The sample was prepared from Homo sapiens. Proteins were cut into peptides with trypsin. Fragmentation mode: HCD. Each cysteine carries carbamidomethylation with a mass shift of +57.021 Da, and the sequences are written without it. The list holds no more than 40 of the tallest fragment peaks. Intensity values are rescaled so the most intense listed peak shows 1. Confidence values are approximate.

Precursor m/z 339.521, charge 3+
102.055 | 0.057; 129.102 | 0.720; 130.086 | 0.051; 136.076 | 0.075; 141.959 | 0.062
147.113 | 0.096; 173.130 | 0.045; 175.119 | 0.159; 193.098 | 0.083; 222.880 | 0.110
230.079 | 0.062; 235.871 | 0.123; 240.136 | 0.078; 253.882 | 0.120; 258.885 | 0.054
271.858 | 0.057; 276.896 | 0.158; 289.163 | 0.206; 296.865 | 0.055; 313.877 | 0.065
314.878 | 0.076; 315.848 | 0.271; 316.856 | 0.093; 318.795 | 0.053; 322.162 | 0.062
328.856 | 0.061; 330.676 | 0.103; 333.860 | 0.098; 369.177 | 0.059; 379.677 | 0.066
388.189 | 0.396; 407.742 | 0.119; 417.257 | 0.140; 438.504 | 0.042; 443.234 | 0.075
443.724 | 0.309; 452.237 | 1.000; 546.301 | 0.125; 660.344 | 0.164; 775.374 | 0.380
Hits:
- LKDNEKNR 99%
Modifications: none | Backbone bonds with an ion: 7 of 7 | From protein: Spliceosome RNA helicase DDX39B (DDX39B, Q13838) | Residues: 269-276 | Residues the ladder does not order: none
Identified fragments:
452.237 → y7^2
388.189 → y6^2
775.374 → y6
443.724 → y7-NH3^2
289.163 → y2
660.344 → y5
175.119 → y1
417.257 → y3
546.301 → y4
330.676 → y5^2
443.234 → y7-H2O^2
379.677 → y6-NH3^2
230.079 → DN internal
322.162 → y5-NH3^2
102.055 → imm. E